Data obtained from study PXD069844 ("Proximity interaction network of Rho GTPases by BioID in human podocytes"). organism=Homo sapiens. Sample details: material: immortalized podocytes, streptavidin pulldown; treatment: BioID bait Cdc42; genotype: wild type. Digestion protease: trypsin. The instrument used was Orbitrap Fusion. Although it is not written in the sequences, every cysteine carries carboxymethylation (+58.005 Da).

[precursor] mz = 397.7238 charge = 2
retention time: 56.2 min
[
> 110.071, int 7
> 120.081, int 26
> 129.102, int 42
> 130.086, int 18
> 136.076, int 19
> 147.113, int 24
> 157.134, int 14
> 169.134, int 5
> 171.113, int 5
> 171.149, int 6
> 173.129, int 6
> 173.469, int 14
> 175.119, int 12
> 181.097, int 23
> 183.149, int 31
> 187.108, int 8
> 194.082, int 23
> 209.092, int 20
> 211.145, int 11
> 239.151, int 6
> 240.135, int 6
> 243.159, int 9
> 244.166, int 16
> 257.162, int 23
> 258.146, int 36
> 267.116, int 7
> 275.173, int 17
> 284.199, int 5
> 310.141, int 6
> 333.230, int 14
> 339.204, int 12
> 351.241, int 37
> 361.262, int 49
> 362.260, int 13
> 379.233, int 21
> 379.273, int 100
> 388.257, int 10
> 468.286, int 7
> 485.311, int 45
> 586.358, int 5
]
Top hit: (pyro)-QPTPIQK
P(correct): 99%
Chemical formula: C36H59N9O11
Share of listed intensity explained: 39%
Backbone bonds with an ion: 5 of 6
Precursor neutral mass: 793.433 Da
Order taken from the database: Q1-P2
Annotated peaks: y1 at 147.113, y2 at 275.173, y3 at 388.257, y4 at 485.311, y4++ at 243.159, y5 at 586.358, b2 at 209.092, b3 at 310.141, y1-H2O at 129.102, y1-NH3 at 130.086, y2-H2O at 257.162, y2-NH3 at 258.146, y4-NH3 at 468.286, a2 at 181.097, internal PIQ at 339.204